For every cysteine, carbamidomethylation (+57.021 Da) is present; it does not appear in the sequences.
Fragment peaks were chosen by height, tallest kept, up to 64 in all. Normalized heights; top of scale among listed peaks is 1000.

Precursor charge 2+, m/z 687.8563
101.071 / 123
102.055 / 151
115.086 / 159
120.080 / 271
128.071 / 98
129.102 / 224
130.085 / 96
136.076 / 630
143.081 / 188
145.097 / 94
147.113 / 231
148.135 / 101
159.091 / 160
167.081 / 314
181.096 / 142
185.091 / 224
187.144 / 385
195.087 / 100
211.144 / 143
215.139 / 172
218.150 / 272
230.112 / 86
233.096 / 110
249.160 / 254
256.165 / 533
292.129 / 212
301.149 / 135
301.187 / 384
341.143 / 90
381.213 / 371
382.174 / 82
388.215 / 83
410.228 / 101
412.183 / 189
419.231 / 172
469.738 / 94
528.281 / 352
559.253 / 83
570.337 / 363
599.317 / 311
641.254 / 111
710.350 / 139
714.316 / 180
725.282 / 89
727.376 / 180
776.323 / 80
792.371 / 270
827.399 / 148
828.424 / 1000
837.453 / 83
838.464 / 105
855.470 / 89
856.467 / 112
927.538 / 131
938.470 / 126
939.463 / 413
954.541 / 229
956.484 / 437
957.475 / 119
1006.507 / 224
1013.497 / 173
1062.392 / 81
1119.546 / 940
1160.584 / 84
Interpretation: AAIYQTQAFYAK (very strong, 99%)
PTMs: none; Molecular formula: C65H95N15O18; Monoisotopic mass: 1373.6980 Da; Cleavages seen: 10 of 11; Precursor neutral mass: 1373.698 Da; Order not fixed by the main ion series: none
Fragment assignments:
101.071 / 123 [Imm-Q]
102.055 / 151 [none]
115.086 / 159 [a(2)]
120.080 / 271 [Imm-F]
128.071 / 98 [none]
129.102 / 224 [y(1)-H2O]
130.085 / 96 [y(1)-NH3]
136.076 / 630 [Imm-Y]
143.081 / 188 [b(2)]
145.097 / 94 [none]
147.113 / 231 [y(1)]
148.135 / 101 [none]
159.091 / 160 [none]
167.081 / 314 [none]
181.096 / 142 [none]
185.091 / 224 [none]
187.144 / 385 [none]
195.087 / 100 [none]
211.144 / 143 [none]
215.139 / 172 [none]
218.150 / 272 [y(2)]
230.112 / 86 [int. QT]
233.096 / 110 [none]
249.160 / 254 [none]
256.165 / 533 [b(3)]
292.129 / 212 [int. YQ]
301.149 / 135 [int. TQA]
301.187 / 384 [none]
341.143 / 90 [none]
381.213 / 371 [y(3)]
382.174 / 82 [int. AFY]
388.215 / 83 [none]
410.228 / 101 [none]
412.183 / 189 [none]
419.231 / 172 [b(4)]
469.738 / 94 [y(8)-H2O++]
528.281 / 352 [y(4)]
559.253 / 83 [none]
570.337 / 363 [none]
599.317 / 311 [y(5)]
641.254 / 111 [none]
710.350 / 139 [y(6)-NH3]
714.316 / 180 [none]
725.282 / 89 [none]
727.376 / 180 [y(6)]
776.323 / 80 [none]
792.371 / 270 [none]
827.399 / 148 [none]
828.424 / 1000 [y(7)]
837.453 / 83 [none]
838.464 / 105 [none]
855.470 / 89 [none]
856.467 / 112 [none]
927.538 / 131 [none]
938.470 / 126 [y(8)-H2O]
939.463 / 413 [y(8)-NH3]
954.541 / 229 [none]
956.484 / 437 [y(8)]
957.475 / 119 [none]
1006.507 / 224 [none]
1013.497 / 173 [none]
1062.392 / 81 [none]
1119.546 / 940 [y(9)]
1160.584 / 84 [none]

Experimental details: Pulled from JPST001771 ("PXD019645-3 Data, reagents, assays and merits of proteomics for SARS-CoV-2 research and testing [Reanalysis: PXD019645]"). Recorded for this sample: material: cells. Protein digestion was performed with trypsin. The instrument used was Orbitrap Fusion Lumos.